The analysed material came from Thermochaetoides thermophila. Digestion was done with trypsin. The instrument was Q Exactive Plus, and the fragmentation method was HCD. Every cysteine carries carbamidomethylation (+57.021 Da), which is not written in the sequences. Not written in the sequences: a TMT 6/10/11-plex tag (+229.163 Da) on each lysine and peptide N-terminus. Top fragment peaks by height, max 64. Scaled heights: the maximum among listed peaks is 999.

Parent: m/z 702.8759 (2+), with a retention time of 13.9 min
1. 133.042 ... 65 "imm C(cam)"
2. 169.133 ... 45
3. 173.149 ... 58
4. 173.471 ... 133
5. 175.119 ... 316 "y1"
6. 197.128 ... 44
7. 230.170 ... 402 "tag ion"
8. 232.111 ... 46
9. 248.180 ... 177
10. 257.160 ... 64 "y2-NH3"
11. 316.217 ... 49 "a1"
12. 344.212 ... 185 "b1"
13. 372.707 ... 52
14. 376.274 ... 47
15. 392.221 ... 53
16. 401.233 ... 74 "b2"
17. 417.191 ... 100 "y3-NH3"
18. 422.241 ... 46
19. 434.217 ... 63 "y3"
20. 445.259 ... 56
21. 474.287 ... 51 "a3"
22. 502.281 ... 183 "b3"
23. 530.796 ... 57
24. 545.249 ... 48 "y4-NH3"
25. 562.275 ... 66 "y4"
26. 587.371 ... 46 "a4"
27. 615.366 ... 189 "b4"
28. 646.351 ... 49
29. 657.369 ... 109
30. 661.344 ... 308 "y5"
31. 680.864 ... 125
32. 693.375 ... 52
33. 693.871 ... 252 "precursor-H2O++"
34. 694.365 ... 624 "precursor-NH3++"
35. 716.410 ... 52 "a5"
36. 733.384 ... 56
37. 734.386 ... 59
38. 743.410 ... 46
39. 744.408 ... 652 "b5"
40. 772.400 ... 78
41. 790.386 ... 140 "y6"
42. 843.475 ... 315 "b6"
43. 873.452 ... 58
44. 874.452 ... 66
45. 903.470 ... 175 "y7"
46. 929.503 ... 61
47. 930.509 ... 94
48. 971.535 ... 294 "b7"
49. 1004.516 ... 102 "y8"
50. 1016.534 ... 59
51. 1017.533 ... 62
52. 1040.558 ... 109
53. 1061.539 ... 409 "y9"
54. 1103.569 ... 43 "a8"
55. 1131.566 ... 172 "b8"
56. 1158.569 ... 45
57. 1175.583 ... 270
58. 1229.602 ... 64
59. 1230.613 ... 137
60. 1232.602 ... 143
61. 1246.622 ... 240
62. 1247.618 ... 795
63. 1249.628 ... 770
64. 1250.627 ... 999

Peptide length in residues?
It has 10 residues.

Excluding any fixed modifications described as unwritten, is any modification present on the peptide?
No modification to report.

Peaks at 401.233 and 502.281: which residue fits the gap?
It works out to 101.048, which fits threonine (T) (residue mass 101.048).

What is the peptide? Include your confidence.
NGTIEVQCVR
Assignment confidence: 99%
Close rivals: -

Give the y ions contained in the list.
y1, y3, y4, y5, y6, y7, y8 and y9.

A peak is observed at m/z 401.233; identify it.
m/z 401.233 is identified as b2, representing the first 2 residues (NG), charge 1+.

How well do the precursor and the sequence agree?
Since the calculated m/z is 702.8770, the error works out to -1.5 ppm.

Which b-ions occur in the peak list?
b1, b2, b3, b4, b5, b6, b7 and b8.